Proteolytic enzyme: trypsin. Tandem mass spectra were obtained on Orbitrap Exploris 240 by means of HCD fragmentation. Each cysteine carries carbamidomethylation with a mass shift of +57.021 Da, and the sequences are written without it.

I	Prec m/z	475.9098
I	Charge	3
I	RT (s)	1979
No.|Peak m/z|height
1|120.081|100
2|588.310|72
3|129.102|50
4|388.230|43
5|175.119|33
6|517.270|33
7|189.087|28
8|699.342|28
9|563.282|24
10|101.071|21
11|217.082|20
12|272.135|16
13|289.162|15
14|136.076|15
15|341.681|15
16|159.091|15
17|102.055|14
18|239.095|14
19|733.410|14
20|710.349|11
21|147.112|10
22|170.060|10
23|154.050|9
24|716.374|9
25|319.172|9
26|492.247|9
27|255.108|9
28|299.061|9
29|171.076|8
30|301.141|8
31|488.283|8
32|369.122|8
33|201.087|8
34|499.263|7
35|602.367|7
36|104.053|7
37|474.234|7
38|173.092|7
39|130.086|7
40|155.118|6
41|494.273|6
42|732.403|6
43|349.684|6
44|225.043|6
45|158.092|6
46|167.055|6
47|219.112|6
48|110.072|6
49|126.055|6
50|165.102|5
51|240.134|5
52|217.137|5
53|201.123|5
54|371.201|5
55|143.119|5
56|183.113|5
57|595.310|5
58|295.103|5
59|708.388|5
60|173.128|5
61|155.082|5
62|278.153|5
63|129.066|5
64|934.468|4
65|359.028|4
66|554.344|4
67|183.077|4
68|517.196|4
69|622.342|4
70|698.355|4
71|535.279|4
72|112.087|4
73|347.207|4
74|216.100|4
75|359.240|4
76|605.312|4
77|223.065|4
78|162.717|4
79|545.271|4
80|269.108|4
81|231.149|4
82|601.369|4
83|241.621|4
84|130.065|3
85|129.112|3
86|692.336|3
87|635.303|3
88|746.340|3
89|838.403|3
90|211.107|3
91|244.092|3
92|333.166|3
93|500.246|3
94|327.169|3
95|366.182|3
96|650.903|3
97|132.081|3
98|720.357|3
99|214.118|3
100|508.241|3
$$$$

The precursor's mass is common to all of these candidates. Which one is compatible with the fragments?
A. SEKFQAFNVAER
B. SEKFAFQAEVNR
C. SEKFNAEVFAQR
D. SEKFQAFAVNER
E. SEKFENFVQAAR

Choice B (SEKFAFQAEVNR). Ion matches (b and y): 8 for A, 14 for B, 6 for C, 9 for D and 6 for E.

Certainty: confident
Matched peaks: 175.119 y1+, 289.162 y2+, 388.230 y3+, 517.270 y4+, 588.310 y5+, 716.374 y6+, 934.468 y8+, 605.312 y10++, 217.082 b2+, 173.092 b3++, 492.247 b4+, 563.282 b5+, 710.349 b6+, 838.403 b7+, 158.092 y1-NH3+, 272.135 y2-NH3+, 371.201 y3-NH3+, 499.263 y4-H2O+, 500.246 y4-NH3+, 698.355 y6-H2O+, 699.342 y6-NH3+, 349.684 y6-H2O++, 327.169 b3-H2O+, 474.234 b4-H2O+, 545.271 b5-H2O+, 692.336 b6-H2O+, 189.087 a2+, 183.077 int AE-H2O, 201.087 int AE, 214.118 int VN, 219.112 int FA, 347.207 int KFA, 366.182 int FAF, 494.273 int KFAF, 101.071 imm Q, 102.055 imm E, 112.087 imm R-NH3, 120.081 imm F, 129.112 imm R